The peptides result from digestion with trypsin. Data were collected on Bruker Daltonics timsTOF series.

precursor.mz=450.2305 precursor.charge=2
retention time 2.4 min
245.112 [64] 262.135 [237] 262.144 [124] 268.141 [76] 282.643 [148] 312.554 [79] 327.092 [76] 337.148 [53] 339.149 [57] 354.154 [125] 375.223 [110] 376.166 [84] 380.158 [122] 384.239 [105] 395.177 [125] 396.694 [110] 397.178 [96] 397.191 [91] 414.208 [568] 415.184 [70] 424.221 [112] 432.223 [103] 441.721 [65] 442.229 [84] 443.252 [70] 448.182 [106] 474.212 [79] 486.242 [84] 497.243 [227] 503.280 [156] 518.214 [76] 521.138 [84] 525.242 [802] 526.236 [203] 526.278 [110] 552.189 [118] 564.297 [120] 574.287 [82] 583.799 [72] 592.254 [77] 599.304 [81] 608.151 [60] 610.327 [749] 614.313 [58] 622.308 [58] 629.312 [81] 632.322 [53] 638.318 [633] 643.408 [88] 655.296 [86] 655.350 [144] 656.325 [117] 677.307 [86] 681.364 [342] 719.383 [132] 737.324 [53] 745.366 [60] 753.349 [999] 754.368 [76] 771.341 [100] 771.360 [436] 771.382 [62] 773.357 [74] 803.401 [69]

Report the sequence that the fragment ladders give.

The precursor sits at m/z 450.2305 with charge 2+, so the neutral mass is 898.446 Da.

Stepping through the y ions from the C-terminus, beginning from water plus a proton (19.018):
y2 262.144: +243.126 = possibly D + K, or R + S (order not shown)
y3 375.223: +113.079 = L/I
y4 503.280: +128.057 = Q
y5 632.322: +129.042 = E
Step from the final y ion to the whole peptide (MH+): 267.13 = residues left unassigned

Stepping through the b ions from the N-terminus, beginning from a proton (1.007):
b? 268.141: +267.134 = residues left unassigned
b? 397.178: +129.037 = E
b? 525.242: +128.064 = Q
b? 638.318: +113.076 = L/I
b? 753.349: +115.031 = D
The whole peptide (MH+ - H2O) lies 128.09 above the last b ion, matching K

Reading, N- to C-terminus: [267.134]EQLDK (unresolved stretches are given as masses). Each L may be isoleucine.

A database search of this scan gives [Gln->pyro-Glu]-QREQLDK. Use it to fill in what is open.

267.134 = [Gln->pyro-Glu]-QR (calculated 267.133)
Calculated mass 898.451 Da; observed 898.446 Da.

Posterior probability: 99%
Assignments:
y2: 262.144
y3: 375.223
y4: 503.280
y5: 632.322
b2: 268.141
b3: 397.178
b4: 525.242
b5: 638.318
b6: 753.349
y2-17: 245.112
y5-18: 614.313
b3-17: 380.158
a4: 497.243
a5: 610.327
precursor-17^2+: 441.721
internal-REQ: 414.208